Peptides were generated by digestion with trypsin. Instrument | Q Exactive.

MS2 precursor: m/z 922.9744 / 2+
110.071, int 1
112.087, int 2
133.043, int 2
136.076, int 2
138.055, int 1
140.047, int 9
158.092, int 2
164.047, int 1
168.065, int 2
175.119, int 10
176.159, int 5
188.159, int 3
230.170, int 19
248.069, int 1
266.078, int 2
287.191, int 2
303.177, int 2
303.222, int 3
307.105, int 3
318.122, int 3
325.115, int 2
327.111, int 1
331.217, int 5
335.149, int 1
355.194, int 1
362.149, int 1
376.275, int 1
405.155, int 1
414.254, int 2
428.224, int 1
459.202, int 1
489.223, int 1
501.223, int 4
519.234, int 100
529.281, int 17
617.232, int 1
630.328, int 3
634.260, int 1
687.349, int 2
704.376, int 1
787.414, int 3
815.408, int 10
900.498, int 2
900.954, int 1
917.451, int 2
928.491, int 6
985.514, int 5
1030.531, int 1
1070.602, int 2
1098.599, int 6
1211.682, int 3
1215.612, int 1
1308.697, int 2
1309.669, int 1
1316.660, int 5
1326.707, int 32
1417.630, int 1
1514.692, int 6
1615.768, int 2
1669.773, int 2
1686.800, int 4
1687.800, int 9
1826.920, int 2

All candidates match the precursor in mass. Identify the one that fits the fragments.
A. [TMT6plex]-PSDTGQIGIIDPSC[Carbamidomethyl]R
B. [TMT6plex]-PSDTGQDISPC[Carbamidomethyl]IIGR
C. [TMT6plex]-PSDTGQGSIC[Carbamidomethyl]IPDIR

Candidate A, [TMT6plex]-PSDTGQIGIIDPSC[Carbamidomethyl]R. Ion matches (b and y): 18 for A, 9 for B and 9 for C.

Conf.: 99%
Interpreted peaks:
imm. R-NH3 112.087
imm. C(cam) 133.043
y1-NH3+ 158.092
y1+ 175.119
cleaved tag 230.170
int. SC[Carbamidomethyl] 248.069
y2-NH3+ 318.122
y2+ 335.149
y3-NH3+ 405.155
b2+ 414.254
y4-H2O+ 501.223
y4+ 519.234
b3+ 529.281
y5-NH3+ 617.232
b4+ 630.328
y5+ 634.260
b5+ 687.349
a6+ 787.414
b6+ 815.408
a7+ 900.498
y8+ 917.451
b7+ 928.491
b8+ 985.514
y9+ 1030.531
a9+ 1070.602
b9+ 1098.599
b10+ 1211.682
y11+ 1215.612
b11-H2O+ 1308.697
y12+ 1316.660
b11+ 1326.707